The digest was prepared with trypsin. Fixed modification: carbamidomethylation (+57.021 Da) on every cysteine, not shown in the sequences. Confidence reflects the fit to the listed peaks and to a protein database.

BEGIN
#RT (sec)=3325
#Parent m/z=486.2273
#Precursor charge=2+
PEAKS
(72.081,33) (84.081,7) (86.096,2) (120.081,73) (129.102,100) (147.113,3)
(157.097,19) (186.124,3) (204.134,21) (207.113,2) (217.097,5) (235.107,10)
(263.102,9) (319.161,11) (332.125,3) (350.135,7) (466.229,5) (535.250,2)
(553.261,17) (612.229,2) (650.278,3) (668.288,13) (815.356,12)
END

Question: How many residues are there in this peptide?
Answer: The peptide has 9 residues.

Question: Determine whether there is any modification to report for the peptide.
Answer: No.

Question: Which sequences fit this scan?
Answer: GVFDSFDGK, 99%

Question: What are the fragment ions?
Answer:
a2	129.102
F immonium	120.081
V immonium	72.081
y2	204.134
b2	157.097
y5	553.261
y6	668.288
y7	815.356
y3	319.161
int(SF)	235.107
int(FD)	263.102
K-NH3 immonium	84.081
int(FDS)	350.135
y4	466.229
int(SF-H2O)	217.097
y1	147.113
int(FDS-H2O)	332.125
y6-H2O	650.278
y2-H2O	186.124
int(SF-CO)	207.113
y5-H2O	535.250